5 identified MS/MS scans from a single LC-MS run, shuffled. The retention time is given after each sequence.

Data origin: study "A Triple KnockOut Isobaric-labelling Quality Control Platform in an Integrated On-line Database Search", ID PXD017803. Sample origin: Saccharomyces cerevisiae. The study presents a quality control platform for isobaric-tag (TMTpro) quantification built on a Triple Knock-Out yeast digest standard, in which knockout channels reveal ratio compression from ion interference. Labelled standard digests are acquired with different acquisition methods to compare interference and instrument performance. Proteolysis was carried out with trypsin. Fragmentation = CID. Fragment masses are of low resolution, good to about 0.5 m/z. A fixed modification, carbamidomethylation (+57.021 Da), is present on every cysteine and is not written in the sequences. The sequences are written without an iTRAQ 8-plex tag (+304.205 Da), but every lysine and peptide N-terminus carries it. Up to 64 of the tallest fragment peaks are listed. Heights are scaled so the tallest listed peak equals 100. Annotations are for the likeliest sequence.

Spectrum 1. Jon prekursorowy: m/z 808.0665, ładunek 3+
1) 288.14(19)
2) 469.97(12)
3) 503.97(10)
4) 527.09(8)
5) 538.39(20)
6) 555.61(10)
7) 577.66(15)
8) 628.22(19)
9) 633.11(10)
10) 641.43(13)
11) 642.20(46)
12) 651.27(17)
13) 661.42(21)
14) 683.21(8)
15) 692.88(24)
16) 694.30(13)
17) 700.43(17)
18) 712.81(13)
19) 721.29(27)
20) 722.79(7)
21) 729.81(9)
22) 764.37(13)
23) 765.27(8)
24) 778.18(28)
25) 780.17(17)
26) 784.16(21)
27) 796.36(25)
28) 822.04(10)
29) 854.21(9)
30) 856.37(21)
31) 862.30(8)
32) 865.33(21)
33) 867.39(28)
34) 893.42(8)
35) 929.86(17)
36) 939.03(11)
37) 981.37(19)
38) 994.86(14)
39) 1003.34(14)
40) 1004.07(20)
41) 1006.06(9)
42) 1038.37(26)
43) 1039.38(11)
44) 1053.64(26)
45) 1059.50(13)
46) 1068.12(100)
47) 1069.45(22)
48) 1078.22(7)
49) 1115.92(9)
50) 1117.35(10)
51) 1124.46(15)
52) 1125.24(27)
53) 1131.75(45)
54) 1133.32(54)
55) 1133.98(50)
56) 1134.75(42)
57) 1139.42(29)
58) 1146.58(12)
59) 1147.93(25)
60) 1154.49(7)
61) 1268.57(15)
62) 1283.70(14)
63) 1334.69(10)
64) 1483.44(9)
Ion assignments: 288.14 is y2, 577.66 is b7^2+, 642.20 is b8^2+, 692.88 is b9^2+, 721.29 is b10^2+, 778.18 is b11^2+, 780.17 is y6, 822.04 is b12^2+, 856.37 is b13-H2O^2+, 865.33 is b13^2+, 867.39 is y7, 929.86 is b14-H2O^2+, 939.03 is b14^2+, 981.37 is y8, 1003.34 is b15^2+, 1038.37 is y9, 1039.38 is y9 iso1, 1068.12 is b16^2+, 1124.46 is b17^2+, 1139.42 is y10, 1154.49 is b7, 1268.57 is y11, 1283.70 is b8, 1483.44 is y13
Putative IDs:
  RTFTENTETGNSSFEEIR: 0.99
Retention time: 9.2 min

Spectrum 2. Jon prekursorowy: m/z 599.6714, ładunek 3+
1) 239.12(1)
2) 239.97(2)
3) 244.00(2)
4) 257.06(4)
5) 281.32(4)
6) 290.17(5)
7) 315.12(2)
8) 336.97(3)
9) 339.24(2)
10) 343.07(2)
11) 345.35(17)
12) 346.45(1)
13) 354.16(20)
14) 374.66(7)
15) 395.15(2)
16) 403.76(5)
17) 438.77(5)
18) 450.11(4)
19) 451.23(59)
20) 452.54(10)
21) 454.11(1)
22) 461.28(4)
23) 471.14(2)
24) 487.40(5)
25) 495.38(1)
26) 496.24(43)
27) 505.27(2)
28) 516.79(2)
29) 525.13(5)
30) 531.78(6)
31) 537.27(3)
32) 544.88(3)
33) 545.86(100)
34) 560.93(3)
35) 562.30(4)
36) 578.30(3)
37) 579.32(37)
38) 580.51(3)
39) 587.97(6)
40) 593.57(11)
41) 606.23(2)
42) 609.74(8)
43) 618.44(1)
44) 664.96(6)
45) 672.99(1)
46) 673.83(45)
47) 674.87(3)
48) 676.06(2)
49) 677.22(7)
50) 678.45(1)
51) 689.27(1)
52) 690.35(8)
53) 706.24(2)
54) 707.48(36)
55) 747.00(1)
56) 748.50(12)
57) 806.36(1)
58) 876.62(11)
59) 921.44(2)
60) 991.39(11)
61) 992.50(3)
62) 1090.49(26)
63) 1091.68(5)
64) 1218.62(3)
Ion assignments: 290.17 is y2^2+, 354.16 is y3^2+, 374.66 is b5^2+, 403.76 is y4^2+, 438.77 is b6^2+, 451.23 is y1, 452.54 is y5-H2O^2+ or y5-NH3^2+, 461.28 is y5^2+, 496.24 is b7^2+, 505.27 is b2, 545.86 is b8^2+, 560.93 is y7^2+, 562.30 is y2-NH3, 578.30 is a3, 579.32 is y2, 580.51 is y2 iso1, 593.57 is parent-H2O^3+, 609.74 is b9^2+, 664.96 is b10-H2O^2+, 673.83 is b10^2+, 677.22 is b4, 690.35 is y3-NH3, 707.48 is y3, 748.50 is b5, 876.62 is b6, 921.44 is y5, 991.39 is b7, 992.50 is b7 iso1, 1090.49 is b8, 1091.68 is b8 iso1, 1218.62 is b9
Putative IDs:
  AETAAQDVQQK: 0.99
Retention time: 5.7 min

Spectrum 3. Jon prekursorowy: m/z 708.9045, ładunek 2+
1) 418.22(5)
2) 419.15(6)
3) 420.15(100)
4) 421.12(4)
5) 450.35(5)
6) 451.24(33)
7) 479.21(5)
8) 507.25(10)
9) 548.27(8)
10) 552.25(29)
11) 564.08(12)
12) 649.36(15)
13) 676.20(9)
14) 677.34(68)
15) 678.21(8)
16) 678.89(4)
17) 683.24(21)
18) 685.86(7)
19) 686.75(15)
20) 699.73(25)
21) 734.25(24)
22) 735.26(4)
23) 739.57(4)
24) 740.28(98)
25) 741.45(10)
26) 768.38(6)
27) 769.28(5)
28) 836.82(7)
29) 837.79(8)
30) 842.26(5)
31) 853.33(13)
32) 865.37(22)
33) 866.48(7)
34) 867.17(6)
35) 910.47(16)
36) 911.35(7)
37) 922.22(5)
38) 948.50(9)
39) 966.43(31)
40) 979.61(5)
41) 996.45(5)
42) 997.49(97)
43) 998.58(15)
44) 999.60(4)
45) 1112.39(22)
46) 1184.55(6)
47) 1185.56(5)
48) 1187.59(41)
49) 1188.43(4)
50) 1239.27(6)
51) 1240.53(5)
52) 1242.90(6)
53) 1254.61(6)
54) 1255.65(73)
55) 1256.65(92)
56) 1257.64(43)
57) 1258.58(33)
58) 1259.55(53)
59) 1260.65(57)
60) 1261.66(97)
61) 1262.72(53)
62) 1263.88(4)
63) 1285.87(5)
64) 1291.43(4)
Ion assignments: 420.15 is b1, 421.12 is b1 iso1, 451.24 is y1, 479.21 is a2, 507.25 is b2, 552.25 is y2, 564.08 is b3, 677.34 is b4, 678.21 is b4 iso1, 683.24 is y3, 699.73 is parent-H2O^2+, 734.25 is b5, 735.26 is b5 iso1, 740.28 is y4, 741.45 is y4 iso1, 853.33 is y5, 865.37 is b6, 866.48 is b6 iso1, 910.47 is y6, 911.35 is y6 iso1, 948.50 is b7-H2O, 966.43 is b7, 979.61 is y7-H2O, 997.49 is y7, 998.58 is y7 iso1
Putative IDs:
  DSGIGMTK: 0.99
Retention time: 8.3 min

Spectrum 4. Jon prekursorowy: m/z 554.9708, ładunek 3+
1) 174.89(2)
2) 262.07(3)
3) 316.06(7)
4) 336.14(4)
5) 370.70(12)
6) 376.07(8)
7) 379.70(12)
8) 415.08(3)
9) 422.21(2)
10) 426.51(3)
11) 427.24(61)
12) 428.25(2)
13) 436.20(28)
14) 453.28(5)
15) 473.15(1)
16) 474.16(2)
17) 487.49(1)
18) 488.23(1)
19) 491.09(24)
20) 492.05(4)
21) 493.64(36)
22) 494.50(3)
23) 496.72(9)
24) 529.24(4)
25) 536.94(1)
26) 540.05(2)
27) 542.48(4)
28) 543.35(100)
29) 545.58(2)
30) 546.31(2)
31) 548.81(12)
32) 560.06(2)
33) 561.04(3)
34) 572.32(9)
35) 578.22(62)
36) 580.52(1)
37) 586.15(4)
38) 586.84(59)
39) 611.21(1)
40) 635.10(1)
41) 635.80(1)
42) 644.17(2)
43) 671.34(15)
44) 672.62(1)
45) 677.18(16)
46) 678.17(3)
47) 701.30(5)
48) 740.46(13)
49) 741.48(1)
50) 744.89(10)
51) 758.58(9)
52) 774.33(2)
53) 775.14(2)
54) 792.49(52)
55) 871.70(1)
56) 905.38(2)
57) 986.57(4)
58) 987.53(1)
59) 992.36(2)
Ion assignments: 174.89 is y1, 262.07 is y2, 376.07 is y3 or b1, 379.70 is b5^2+, 427.24 is b6-H2O^2+, 436.20 is b6^2+, 453.28 is y8^2+, 491.09 is y4, 492.05 is y4 iso1, 493.64 is b7^2+, 496.72 is y9^2+, 543.35 is b8^2+, 548.81 is parent-H2O^3+, 560.06 is y5-H2O, 572.32 is b3, 578.22 is y5, 586.84 is b9^2+, 671.34 is b4, 677.18 is y6, 678.17 is y6 iso1, 701.30 is b11^2+, 740.46 is b5-H2O, 741.48 is b5-H2O iso1, 744.89 is b12^2+, 758.58 is b5, 774.33 is y7-H2O, 792.49 is y7, 905.38 is y8, 986.57 is b7, 987.53 is b7 iso1, 992.36 is y9
Putative IDs:
  APVVSIDVSDNSR: 0.99
Retention time: 16.4 min

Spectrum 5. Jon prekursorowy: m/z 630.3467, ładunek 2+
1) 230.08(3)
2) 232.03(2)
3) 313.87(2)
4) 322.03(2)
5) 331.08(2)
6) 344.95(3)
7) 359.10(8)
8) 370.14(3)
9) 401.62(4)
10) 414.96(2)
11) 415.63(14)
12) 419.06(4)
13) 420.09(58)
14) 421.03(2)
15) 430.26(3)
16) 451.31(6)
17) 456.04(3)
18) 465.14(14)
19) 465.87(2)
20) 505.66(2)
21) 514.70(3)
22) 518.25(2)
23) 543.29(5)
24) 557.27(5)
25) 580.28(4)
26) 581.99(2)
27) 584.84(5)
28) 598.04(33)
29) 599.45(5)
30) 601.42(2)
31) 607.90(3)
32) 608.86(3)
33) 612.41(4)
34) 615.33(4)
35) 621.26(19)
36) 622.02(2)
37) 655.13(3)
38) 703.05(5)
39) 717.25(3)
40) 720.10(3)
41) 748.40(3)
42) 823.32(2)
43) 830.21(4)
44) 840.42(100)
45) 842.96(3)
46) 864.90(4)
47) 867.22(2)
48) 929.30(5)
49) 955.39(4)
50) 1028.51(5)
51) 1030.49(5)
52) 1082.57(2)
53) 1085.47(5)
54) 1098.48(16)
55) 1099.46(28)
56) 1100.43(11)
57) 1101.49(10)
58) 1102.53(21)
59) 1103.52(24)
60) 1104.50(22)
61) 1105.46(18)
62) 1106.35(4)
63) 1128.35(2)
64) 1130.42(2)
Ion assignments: 232.03 is y2, 331.08 is y3, 415.63 is b4^2+, 420.09 is b1, 421.03 is b1 iso1, 430.26 is y4, 465.14 is b5^2+, 543.29 is y5, 557.27 is b2, 621.26 is parent-H2O^2+, 717.25 is b3, 823.32 is y7-NH3, 830.21 is b4, 840.42 is y7, 929.30 is b5, 1028.51 is b6, 1085.47 is b7
Putative IDs:
  DHCIVVGR: 0.99
Retention time: 4.1 min